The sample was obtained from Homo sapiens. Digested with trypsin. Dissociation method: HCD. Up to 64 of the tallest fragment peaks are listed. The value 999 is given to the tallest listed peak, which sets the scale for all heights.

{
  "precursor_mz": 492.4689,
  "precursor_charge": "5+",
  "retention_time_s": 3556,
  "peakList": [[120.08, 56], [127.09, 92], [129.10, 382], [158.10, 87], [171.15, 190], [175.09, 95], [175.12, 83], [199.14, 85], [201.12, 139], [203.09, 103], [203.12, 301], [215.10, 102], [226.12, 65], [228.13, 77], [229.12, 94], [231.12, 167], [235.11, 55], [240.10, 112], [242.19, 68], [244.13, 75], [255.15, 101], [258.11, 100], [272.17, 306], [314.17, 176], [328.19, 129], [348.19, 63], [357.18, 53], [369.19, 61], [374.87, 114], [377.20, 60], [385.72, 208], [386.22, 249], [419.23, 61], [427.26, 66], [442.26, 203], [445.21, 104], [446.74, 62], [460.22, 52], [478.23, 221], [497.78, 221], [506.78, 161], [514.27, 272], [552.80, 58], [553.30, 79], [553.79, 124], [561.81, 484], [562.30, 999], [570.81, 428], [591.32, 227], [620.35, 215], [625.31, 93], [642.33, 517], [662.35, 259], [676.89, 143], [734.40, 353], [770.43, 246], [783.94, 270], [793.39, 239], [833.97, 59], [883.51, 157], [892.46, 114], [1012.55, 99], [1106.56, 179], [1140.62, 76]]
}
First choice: DKSFLAMVVDIVQELKQQNPR
How sure: 0.98
Other possibilities: none in contention
Modifications: none
Monoisotopic mass: 2457.3050 Da
Explained intensity: 92%
Bond coverage: 18 of 20
Organism: Homo sapiens
Neutral mass: 2457.308 Da
Fragment matches:
120.08,immonium F
171.15,internal VV-CO
175.09,internal AM-CO
175.12,y1
199.14,internal VV
201.12,internal DI-CO
203.09,internal AM
203.12,internal MV-CO
215.10,internal VD
226.12,b2-H2O
228.13,internal VQ
229.12,internal DI
231.12,internal MV
235.11,internal SF
240.10,internal QE-H2O
242.19,internal LK
244.13,b2
255.15,y2-NH3
258.11,internal QE
272.17,y2
314.17,internal VVD
328.19,internal VDI
348.19,internal SFL
357.18,internal VQE
369.19,y3-NH3
377.20,y6-NH3(2+)
385.72,y6(2+)
386.22,y3
419.23,internal SFLA
427.26,internal VVDI
442.26,y7(2+)
445.21,internal MVVD
446.74,b8(2+)
460.22,b4-H2O
478.23,b4
497.78,y8-H2O(2+)
506.78,y8(2+)
514.27,y4
553.79,b10(2+)
561.81,y9-H2O(2+)
562.30,y9-NH3(2+)
570.81,y9(2+)
591.32,b5
620.35,y10(2+)
625.31,y5-NH3
642.33,y5
662.35,b6
676.89,y11(2+)
734.40,y12(2+)
770.43,y6
783.94,y13(2+)
793.39,b7
883.51,y7
892.46,b8
1012.55,y8
1106.56,b10
1140.62,y9